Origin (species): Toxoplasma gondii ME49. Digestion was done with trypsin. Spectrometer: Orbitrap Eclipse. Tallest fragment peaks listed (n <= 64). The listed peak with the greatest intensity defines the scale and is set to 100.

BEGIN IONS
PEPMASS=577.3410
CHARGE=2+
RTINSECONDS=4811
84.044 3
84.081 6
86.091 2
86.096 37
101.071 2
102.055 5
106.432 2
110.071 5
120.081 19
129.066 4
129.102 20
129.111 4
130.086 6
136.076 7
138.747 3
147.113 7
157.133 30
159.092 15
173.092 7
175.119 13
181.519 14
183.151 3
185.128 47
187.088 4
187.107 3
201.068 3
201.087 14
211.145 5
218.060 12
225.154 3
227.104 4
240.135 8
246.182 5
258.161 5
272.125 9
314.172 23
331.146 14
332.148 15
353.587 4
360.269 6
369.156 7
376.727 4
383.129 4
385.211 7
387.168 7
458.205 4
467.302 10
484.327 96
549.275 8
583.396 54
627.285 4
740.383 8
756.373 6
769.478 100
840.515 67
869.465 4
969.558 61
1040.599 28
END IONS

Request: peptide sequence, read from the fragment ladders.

Precursor m/z 577.3410, charge 2+, neutral mass 1152.667 Da.

With water plus a proton (19.018) as the starting point, the y ladder from the C-terminus reads:
y1 175.119: +156.101 = R
y 484.327: +309.208 = a gap that this step does not resolve
y 583.396: +99.069 = V
y 769.478: +186.082 = W
y 840.515: +71.037 = A
y 969.558: +129.043 = E
y 1040.599: +71.041 = A
What remains between the final y ion and the whole peptide (MH+)? 113.08 = L/I

For the b series, read from the N-terminus and start from a proton (1.007):
b2 185.128: +184.121 = perhaps A + L/I (order unknown)
b3 314.172: +129.044 = E
b4 385.211: +71.039 = A

Together the steps give LAEAWV[309.208 Da]R, with each open stretch written as its mass. I and L are not distinguished.

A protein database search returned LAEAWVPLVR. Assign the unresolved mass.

Gap 309.208 -> PLV (309.205)
The peptide's calculated mass is 1152.666 Da.

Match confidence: high, 99%
Peak labels:
  175.12 y1
  484.33 y4
  583.40 y5
  769.48 y6
  840.52 y7
  969.56 y8
  1040.60 y9
  185.13 b2
  314.17 b3
  385.21 b4
  467.30 y4-NH3
  376.73 y6-NH3^2+
  157.13 a2
  173.09 int AE-CO
  183.15 int PL-CO
  201.09 int AE
  211.15 int PL
  272.13 int AEA
  369.16 int EAW-H2O
  387.17 int EAW
  458.21 int AEAW
  84.04 imm E-H2O
  86.10 imm L/I
  102.06 imm E
  159.09 imm W